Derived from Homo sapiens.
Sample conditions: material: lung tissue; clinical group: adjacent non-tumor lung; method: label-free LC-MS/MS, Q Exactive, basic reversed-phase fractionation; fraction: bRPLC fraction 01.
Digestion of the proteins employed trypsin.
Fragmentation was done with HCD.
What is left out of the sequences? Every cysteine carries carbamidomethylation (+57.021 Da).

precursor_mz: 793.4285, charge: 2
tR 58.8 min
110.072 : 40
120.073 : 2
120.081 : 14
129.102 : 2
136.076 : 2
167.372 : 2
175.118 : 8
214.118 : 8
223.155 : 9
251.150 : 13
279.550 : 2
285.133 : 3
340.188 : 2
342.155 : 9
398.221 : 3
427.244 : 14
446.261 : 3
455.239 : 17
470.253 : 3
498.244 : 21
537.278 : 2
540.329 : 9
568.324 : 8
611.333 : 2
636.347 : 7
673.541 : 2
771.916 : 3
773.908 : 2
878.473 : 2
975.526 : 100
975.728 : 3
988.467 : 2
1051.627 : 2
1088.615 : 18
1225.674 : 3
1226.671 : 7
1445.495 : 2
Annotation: 110.072 -> Imm-H | 120.081 -> Imm-F | 129.102 -> a1+ | 136.076 -> Imm-Y | 175.118 -> y1+ | 214.118 -> b2+ | 223.155 -> HL-CO internal | 251.150 -> HL internal | 285.133 -> FH internal | 340.188 -> PLE internal | 342.155 -> GFH internal | 398.221 -> FHL internal | 455.239 -> GFHL internal | 470.253 -> a4+ | 498.244 -> b4+ | 537.278 -> y4+ | 611.333 -> b5+ | 636.347 -> y5+ | 878.473 -> y7+ | 975.526 -> y8+ | 1088.615 -> y9+ | 1225.674 -> y10+
Interpretation: (carb)-LGFHLPLEVAYQR (0.99)
PTMs: carbamylation on the N-terminus
Calculated monoisotopic mass: 1584.8413 Da
Precursor error: +0.7 ppm
Share of listed intensity explained: 82%
Bond coverage: 8 of 12
Source protein: Plectin (PLEC, Q15149)
Protein positions: 3951-3963